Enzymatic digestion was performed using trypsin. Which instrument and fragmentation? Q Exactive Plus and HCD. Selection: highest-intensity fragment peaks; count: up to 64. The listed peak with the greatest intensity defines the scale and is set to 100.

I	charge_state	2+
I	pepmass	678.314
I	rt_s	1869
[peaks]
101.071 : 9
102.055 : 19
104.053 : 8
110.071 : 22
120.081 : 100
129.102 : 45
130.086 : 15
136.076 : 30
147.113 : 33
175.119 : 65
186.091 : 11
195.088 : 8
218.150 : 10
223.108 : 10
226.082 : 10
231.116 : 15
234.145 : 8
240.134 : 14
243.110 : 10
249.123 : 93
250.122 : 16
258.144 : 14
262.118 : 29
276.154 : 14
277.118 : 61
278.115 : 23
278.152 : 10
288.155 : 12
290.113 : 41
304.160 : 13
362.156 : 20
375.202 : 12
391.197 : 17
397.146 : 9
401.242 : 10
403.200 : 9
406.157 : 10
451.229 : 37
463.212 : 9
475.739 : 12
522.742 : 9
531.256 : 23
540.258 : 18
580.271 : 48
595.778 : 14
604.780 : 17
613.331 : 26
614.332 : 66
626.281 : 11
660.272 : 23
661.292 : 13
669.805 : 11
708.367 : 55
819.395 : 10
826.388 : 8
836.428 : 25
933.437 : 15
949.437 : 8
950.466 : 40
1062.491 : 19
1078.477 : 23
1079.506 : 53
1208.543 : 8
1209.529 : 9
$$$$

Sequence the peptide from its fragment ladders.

A precursor at m/z 678.314 with charge 2+ means a neutral mass of 1354.613 Da.

y ladder from the C-terminus, baseline water + proton = 19.018:
y1 175.119: +156.101 = R
y2 304.160: +129.041 = E
y3 451.229: +147.069 = F
y4 580.271: +129.042 = E
y5 708.367: +128.096 = K
y6 836.428: +128.061 = Q
y7 950.466: +114.038 = N
y8 1079.506: +129.040 = E
y9 1208.543: +129.037 = E
Final y -> MH+: 147.08 = F

b series | from N-terminus | start H+ (1.007):
b2 277.118: +276.111 = a gap (could be E + F, in either order)
b3 406.157: +129.039 = E

The peptide comes out as FEENQKEFER, calculated mass 1354.615 Da.

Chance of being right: 0.99
Annotation:
mz,ion
101.071,imm(Q)
102.055,imm(E)
120.081,imm(F)
175.119,y1
240.134,internal KE-18
243.110,internal NQ
249.123,a2
258.144,internal KE
277.118,b2
304.160,y2
406.157,b3
451.229,y3
475.739,y7^2
531.256,y8-18^2
540.258,y8^2
580.271,y4
595.778,y9-18^2
604.780,y9^2
669.805,parent-17^2
708.367,y5
819.395,y6-17
836.428,y6
933.437,y7-17
950.466,y7
1062.491,y8-17
1079.506,y8
1208.543,y9